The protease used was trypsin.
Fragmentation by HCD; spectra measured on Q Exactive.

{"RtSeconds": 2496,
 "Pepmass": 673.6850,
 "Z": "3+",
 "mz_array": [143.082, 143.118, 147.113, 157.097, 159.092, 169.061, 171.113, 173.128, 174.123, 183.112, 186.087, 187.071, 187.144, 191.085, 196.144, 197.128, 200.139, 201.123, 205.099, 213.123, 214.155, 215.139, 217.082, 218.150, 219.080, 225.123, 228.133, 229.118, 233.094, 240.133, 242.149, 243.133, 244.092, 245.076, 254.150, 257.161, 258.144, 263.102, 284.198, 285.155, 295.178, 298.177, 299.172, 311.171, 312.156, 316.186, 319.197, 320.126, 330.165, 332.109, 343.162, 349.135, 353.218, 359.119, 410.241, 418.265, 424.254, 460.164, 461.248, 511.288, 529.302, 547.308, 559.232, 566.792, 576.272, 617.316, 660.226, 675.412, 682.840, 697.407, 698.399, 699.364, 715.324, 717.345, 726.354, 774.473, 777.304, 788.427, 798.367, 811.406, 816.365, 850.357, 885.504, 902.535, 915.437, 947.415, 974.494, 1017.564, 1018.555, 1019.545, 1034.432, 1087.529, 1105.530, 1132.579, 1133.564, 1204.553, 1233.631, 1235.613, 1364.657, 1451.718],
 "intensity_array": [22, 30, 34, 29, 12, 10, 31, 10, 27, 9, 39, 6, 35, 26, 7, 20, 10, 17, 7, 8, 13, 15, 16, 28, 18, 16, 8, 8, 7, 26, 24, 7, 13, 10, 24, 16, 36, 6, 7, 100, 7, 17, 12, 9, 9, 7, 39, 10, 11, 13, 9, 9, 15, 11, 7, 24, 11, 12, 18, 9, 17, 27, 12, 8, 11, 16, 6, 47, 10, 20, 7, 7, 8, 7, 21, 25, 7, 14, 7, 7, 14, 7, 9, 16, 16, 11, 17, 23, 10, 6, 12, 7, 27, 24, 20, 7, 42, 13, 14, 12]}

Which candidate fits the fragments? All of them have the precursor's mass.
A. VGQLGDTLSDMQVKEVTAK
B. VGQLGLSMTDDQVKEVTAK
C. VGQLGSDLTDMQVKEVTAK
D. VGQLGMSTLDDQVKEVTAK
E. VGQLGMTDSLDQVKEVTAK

Option B, VGQLGLSMTDDQVKEVTAK.

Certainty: 99%
Fragment matches: {"b3": 285.155, "y6": 675.412, "y11": 1233.631, "y3": 319.197, "GLS internal": 258.144, "y1": 147.113, "b2": 157.097, "y2": 218.150, "y5": 547.308, "GLS-18 internal": 240.133, "y7": 774.473, "y10": 1132.579, "y4": 418.265, "y9": 1017.564, "y13^2": 726.354, "y5-18": 529.302, "y2-17": 201.123, "y11^2": 617.316, "y8": 902.535, "a3": 257.161, "y12": 1364.657, "TDD internal": 332.109, "GQL internal": 299.172, "TDDQ internal": 460.164, "y13": 1451.718, "DDQ internal": 359.119, "EVT internal": 330.165, "y2-18": 200.139, "SMT internal": 320.126, "y12^2": 682.840, "DQV internal": 343.162, "y8-17": 885.504, "EVT-18 internal": 312.156, "y10^2": 566.792, "y15^2": 811.406, "y13-18^2": 717.345, "LGL internal": 284.198}